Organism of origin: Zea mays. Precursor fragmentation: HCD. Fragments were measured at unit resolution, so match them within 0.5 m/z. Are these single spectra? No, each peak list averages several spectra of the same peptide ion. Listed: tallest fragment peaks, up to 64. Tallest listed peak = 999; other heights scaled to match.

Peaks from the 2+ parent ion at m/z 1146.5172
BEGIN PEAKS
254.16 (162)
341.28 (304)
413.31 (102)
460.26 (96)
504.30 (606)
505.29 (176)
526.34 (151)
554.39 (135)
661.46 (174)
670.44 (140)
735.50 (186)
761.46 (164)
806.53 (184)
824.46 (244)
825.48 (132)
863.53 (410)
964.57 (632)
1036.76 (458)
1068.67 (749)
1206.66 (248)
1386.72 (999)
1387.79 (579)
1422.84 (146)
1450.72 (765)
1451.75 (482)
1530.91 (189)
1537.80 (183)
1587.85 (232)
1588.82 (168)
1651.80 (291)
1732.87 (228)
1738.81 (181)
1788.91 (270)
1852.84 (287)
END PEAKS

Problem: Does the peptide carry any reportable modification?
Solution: Yes, list oxidation on M12.

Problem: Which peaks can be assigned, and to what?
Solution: y4 at 504.30; y7 +ETE at 863.53; y8 +T at 964.57; y10 +EL at 1206.66; y12 +PM[+15.9949] at 1450.72; y13 +S at 1537.80; y15 +GG at 1651.80; y16 +S at 1738.81; y18 +GG at 1852.84; y20++ +PW at 1068.67; b3 +VGP at 254.16; b6 +WGG at 554.39; b18 at 1788.91; b10-H2O at 824.46; a6 at 526.34; a8 at 670.44; y4 M+1 at 505.29; b10-H2O M+1 at 825.48; y12 M+1 at 1451.75

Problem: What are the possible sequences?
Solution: {"VGPWGGSGGSPM[+15.9949]ELTETETPMR": "very high"}

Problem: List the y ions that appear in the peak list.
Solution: y4, y7, y8, y10, y12, y13, y15, y16, y18 and y20.

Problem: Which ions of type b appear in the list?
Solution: b3, b6 and b18.